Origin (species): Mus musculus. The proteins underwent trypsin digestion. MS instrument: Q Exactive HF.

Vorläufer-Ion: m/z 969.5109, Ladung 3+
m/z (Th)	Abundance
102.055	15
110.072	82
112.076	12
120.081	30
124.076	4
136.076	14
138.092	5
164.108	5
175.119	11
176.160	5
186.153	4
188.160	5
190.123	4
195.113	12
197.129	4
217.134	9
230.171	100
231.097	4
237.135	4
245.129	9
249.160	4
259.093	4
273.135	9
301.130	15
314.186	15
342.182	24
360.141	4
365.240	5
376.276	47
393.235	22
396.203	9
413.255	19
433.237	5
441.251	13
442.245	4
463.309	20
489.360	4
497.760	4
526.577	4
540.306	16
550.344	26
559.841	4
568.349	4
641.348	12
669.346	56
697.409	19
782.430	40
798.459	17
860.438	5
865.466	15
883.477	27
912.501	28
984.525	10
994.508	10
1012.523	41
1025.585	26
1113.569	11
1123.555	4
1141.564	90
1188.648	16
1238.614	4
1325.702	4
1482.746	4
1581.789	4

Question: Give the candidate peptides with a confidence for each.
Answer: (+229.16)-YFEITEEPPFVHYLNTFSSK(+229.16) - near certain

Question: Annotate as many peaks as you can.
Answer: y1 (376.276) | y2 (463.309) | y3 (550.344) | y4 (697.409) | y5 (798.459) | y6 (912.501) | y7 (1025.585) | y8 (1188.648) | y9 (1325.702) | b1 (393.235) | b2 (540.306) | b3 (669.346) | b4 (782.430) | b5 (883.477) | b6 (1012.523) | b7 (1141.564) | b8 (1238.614) | b10 (1482.746) | b5-H2O (865.466) | b6-H2O (994.508) | b7-H2O (1123.555) | a1 (365.240) | a3 (641.348) | a6 (984.525) | a7 (1113.569) | int. PP (195.113) | int. PF-CO (217.134) | int. TE (231.097) | int. VH (237.135) | int. PF (245.129) | int. EE (259.093) | int. HY-CO (273.135) | int. HY (301.130) | int. PPF (342.182) | int. TEE (360.141) | int. PPFV (441.251) | Imm-E (102.055) | Imm-H (110.072) | Imm-F (120.081) | Imm-Y (136.076) | tag ion (230.171)

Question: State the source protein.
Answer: Coronin-6 (Coro6, Q920M5), residues 293 to 312.